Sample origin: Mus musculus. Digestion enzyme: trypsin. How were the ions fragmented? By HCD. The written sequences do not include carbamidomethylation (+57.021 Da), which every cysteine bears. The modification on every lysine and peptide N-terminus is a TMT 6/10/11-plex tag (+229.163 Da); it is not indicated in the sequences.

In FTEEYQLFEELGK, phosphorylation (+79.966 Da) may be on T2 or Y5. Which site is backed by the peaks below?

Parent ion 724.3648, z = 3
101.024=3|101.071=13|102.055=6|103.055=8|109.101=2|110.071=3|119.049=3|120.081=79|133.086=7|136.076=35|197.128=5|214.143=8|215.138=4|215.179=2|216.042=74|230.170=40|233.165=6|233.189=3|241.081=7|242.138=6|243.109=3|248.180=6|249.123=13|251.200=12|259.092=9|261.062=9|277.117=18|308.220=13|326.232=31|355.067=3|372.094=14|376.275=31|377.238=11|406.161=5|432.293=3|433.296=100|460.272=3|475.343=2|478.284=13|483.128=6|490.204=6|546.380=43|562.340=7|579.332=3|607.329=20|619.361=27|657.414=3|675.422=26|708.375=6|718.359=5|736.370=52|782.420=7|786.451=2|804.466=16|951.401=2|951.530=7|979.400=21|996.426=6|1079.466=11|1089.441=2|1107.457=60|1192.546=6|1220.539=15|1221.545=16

The site turns out to be Y5: FTEEY[Phospho]QLFEELGK. b2 at 478.284, b3 at 607.329 and b4 at 736.370 can be explained by Y5 but not by T2.

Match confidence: 0.99
Fragment assignments:
101.071 imm Q
102.055 imm E
120.081 imm F
136.076 imm Y
216.042 imm Y(ph)
230.170 whole tag
241.081 int. EE-H2O
249.123 int. FE-CO
259.092 int. EE
277.117 int. FE
372.094 int. Y[Phospho]Q
376.275 y1
377.238 b1
406.161 int. FEE
433.296 y2
460.272 b2-H2O
478.284 b2
546.380 y3
579.332 a3
607.329 b3
657.414 y4-H2O
675.422 y4
708.375 a4
718.359 y9++
736.370 b4
786.451 y5-H2O
804.466 y5
951.401 a5
951.530 y6
979.400 b5
1079.466 a6
1089.441 b6-H2O
1107.457 b6
1192.546 a7
1220.539 b7
1221.545 b7 isotope